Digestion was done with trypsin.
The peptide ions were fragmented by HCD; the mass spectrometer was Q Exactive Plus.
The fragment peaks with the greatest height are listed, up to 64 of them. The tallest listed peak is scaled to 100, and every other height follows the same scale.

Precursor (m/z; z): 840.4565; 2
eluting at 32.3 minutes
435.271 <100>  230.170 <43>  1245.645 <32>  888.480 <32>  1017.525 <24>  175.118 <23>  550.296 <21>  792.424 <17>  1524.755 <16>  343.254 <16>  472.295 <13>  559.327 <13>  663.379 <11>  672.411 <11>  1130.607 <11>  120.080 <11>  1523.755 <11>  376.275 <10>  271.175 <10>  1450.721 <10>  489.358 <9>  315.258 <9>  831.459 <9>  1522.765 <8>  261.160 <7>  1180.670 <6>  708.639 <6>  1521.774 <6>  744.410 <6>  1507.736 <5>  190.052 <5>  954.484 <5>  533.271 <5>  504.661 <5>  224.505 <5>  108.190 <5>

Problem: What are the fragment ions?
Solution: 175.118 -> y1+ | 435.271 -> y3+ | 550.296 -> y4+ | 663.379 -> y5+ | 792.424 -> y6+ | 343.254 -> b1+ | 472.295 -> b2+ | 559.327 -> b3+ | 672.411 -> b4+ | 888.480 -> b6+ | 1017.525 -> b7+ | 1130.607 -> b8+ | 1245.645 -> b9+ | 271.175 -> y2-NH3+ | 533.271 -> y4-NH3+ | 315.258 -> a1+ | 261.160 -> FL internal | 120.080 -> F immonium | 230.170 -> cleaved tag

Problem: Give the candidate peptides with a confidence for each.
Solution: [TMT6plex]-LESLTDEIN[Deamidated]FLR
Chance of being right: 99%